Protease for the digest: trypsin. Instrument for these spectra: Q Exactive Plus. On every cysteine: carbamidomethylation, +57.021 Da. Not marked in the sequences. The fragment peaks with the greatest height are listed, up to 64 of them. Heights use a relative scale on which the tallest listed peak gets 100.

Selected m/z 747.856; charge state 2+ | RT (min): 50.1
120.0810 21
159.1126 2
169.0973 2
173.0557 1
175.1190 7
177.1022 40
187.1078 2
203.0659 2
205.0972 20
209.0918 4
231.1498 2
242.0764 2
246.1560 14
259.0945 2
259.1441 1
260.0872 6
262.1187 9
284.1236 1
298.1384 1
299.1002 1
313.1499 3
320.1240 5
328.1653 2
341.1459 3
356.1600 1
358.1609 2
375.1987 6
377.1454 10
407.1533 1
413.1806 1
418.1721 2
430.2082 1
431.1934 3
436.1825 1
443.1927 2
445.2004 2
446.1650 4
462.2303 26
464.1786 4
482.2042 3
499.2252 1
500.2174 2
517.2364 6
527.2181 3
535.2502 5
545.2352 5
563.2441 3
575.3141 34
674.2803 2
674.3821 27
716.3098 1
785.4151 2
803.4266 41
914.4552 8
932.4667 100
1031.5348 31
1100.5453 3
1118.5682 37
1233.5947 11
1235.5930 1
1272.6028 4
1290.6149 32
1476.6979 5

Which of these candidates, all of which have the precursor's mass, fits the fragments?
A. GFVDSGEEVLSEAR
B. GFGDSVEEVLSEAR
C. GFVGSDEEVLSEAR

B (GFGDSVEEVLSEAR). Count the b and y ions that match: 11 for A, 17 for B and 11 for C.

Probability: 99%
Assigned peaks: 120.0810 -> immonium F; 159.1126 -> int. SV-CO; 169.0973 -> int. SV-H2O; 173.0557 -> int. GD; 175.1190 -> y1; 177.1022 -> a2; 187.1078 -> int. SV; 203.0659 -> int. DS; 205.0972 -> b2; 242.0764 -> int. GDS-H2O; 246.1560 -> y2; 259.0945 -> int. EE; 260.0872 -> int. GDS; 262.1187 -> b3; 320.1240 -> int. FGD; 358.1609 -> int. VEE; 375.1987 -> y3; 377.1454 -> b4; 407.1533 -> int. FGDS; 436.1825 -> a5; 445.2004 -> y4-NH3; 446.1650 -> b5-H2O; 462.2303 -> y4; 464.1786 -> b5; 535.2502 -> a6; 545.2352 -> b6-H2O; 563.2441 -> b6; 575.3141 -> y5; 674.2803 -> b7-H2O; 674.3821 -> y6; 785.4151 -> y7-H2O; 803.4266 -> y7; 914.4552 -> y8-H2O; 932.4667 -> y8; 1031.5348 -> y9; 1118.5682 -> y10; 1233.5947 -> y11; 1272.6028 -> y12-H2O; 1290.6149 -> y12